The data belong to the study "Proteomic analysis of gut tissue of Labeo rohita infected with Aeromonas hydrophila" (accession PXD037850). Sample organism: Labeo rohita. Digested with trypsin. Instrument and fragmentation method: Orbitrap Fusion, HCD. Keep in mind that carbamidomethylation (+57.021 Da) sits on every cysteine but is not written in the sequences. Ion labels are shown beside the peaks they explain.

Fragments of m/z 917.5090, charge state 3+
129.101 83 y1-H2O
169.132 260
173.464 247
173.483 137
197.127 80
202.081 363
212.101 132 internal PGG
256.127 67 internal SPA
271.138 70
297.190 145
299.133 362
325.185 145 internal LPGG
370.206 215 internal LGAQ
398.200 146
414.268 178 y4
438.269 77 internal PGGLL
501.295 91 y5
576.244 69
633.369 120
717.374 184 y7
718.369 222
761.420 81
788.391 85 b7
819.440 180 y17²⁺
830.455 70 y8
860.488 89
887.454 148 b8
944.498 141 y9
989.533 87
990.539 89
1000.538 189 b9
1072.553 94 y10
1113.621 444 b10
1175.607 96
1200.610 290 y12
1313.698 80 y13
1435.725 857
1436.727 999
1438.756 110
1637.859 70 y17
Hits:
1. KQGPYDVVLLPGGLLGAQNLSESPAVK 90%
Chemical formula: C124H204N32O38
Precursor error: +1.4 ppm
Intensity explained: 39%